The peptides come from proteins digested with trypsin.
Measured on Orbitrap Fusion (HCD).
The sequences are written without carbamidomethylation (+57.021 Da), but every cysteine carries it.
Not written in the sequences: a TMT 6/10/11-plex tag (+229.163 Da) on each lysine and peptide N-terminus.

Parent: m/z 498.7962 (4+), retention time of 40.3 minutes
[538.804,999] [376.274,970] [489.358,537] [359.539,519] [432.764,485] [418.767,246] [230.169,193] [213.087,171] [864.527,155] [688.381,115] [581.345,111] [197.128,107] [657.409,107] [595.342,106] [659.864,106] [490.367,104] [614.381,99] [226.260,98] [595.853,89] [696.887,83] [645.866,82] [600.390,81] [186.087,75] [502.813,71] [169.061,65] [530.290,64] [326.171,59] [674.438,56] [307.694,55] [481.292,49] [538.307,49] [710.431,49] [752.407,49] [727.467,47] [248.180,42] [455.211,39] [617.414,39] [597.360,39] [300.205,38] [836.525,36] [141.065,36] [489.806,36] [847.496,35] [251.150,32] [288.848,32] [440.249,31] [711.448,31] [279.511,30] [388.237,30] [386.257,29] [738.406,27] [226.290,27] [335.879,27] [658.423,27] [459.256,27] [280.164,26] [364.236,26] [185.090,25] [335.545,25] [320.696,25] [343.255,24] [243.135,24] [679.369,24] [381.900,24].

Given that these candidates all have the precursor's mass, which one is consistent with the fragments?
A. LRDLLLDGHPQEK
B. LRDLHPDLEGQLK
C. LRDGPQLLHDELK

(B)

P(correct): 0.99
Ion assignments: 185.090 = PD-CO internal; 186.087 = GQ internal; 213.087 = PD internal; 230.169 = intact tag; 243.135 = LE internal; 251.150 = LH internal; 288.848 = b5^3+; 307.694 = b3^2+; 326.171 = PDL internal; 343.255 = b1; 359.539 = b7^3+; 364.236 = b4^2+; 376.274 = y1; 432.764 = b5^2+; 440.249 = b9^3+; 455.211 = PDLE internal; 459.256 = b10^3+; 481.292 = b6^2+; 489.358 = y2; 530.290 = b7-NH3^2+; 538.804 = b7^2+; 595.342 = b8^2+; 597.360 = b3-NH3; 600.390 = y3-NH3; 614.381 = b3; 617.414 = y3; 657.409 = y4-NH3; 659.864 = b9^2+; 674.438 = y4; 679.369 = b10-H2O^2+; 688.381 = b10^2+; 710.431 = b4-NH3; 727.467 = b4; 738.406 = y11-H2O^2+; 752.407 = b11^2+; 836.525 = a5; 847.496 = b5-NH3; 864.527 = b5